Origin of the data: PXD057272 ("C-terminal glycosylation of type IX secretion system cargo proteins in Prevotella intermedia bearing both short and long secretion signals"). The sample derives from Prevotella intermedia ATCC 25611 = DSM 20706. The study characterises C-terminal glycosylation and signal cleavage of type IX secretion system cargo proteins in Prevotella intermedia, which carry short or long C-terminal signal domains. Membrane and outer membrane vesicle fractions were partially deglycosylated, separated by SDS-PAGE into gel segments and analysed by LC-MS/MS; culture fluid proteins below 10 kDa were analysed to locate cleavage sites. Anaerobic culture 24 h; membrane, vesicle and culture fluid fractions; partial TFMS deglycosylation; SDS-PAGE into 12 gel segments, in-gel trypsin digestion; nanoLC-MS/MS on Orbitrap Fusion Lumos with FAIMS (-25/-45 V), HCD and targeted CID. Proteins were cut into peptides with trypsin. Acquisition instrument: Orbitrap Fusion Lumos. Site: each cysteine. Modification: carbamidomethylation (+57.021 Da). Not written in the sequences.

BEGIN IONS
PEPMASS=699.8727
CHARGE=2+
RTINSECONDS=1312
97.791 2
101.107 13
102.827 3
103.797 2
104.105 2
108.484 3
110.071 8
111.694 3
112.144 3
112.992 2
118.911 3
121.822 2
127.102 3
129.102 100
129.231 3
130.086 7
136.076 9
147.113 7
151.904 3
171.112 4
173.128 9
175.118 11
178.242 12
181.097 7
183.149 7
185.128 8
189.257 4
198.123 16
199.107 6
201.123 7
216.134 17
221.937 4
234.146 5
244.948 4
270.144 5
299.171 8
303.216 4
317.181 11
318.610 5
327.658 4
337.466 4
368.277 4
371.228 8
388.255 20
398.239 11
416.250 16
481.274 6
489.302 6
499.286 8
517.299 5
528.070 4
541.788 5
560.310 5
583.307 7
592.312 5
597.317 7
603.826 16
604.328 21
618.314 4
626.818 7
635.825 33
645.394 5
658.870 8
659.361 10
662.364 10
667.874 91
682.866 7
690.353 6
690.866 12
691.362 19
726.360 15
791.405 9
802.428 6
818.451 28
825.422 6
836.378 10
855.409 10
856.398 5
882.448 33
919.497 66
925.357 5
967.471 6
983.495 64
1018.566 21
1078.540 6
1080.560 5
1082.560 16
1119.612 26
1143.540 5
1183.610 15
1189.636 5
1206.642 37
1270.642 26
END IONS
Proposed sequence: KSTVTGVEM(+15.99)FRK
Confidence in the match: confident, 99%
Could also be: none close
Formula: C60H103N17O19S | Species: Prevotella intermedia | Residues the ladder does not order: M9-F10
Peak identities: a1 (101.107), y1-H2O (129.102), y1-NH3 (130.086), y1 (147.113), b2-H2O (198.123), b2-NH3 (199.107), b2 (216.134), b3-H2O (299.171), y2 (303.216), b3 (317.181), a4 (388.255), b4-H2O (398.239), b4 (416.250), a5 (489.302), b5-H2O (499.286), b5 (517.299), y9(2+) (541.788), y10-CH4SO(2+) (560.310), y10-H2O(2+) (583.307), y10(2+) (592.312), y4 (597.317), y11-CH4SO(2+) (603.826), y11-CH4SO(2+) M+1 (604.328), b11(2+) (626.818), y11(2+) (635.825), y5-CH4SO (662.364), prec-CH4SO(2+) (667.874), prec-H2O(2+) (690.866), prec-NH3(2+) (691.362), y5 (726.360), b8 (802.428), y7-CH4SO (818.451), y6 (825.422), y7 (882.448), y8-CH4SO (919.497), y8 (983.495), y9-CH4SO (1018.566), y9 (1082.560), y10-CH4SO (1119.612), y10 (1183.610), y11-CH4SO (1206.642), y11 (1270.642)